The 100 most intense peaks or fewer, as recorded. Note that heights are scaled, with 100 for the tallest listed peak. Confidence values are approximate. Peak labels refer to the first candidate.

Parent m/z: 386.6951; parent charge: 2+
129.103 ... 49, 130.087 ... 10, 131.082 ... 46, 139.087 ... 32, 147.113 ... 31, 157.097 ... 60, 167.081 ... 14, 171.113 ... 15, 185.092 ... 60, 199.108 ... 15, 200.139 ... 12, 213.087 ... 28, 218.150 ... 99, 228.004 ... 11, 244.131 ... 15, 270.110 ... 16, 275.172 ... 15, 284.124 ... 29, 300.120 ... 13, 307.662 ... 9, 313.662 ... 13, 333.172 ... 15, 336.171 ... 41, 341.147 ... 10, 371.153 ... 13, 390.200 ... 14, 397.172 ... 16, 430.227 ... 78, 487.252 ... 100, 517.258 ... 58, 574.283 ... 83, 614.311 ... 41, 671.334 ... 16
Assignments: y1 147.113, y2 218.150, y3 390.200, y4 487.252, y4²⁺ 244.131, y5 574.283, y6 671.334, y6²⁺ 336.171, b2 199.108, y1-H2O 129.103, y1-NH3 130.087, y2-H2O 200.139, a2 171.113, internal-PS-CO 157.097, internal-PS-H2O 167.081, internal-PS 185.092, internal-PD[Carbamidomethyl] 270.110, internal-PD[Carbamidomethyl]A 341.147
Top candidate: TPSPD[Carbamidomethyl]AK
Match probability: 0.75

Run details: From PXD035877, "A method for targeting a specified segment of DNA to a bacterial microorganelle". Species sampled: Escherichia coli. Sample conditions: strain: JW0336 (Keio collection, lacI deletion); material: affinity-purified Pdu microcompartments; treatment: L-arabinose induction; dose: 0.4% L-arabinose; time: 1 h induction; medium: M9 minimal medium with 0.2% glucose; extract: SDS-PAGE gel band tryptic digest; method: nanoLC C18, solariX XR FT-ICR, HCD MS/MS. Proteins were subjected to digestion with trypsin. Fragment ions were generated by HCD.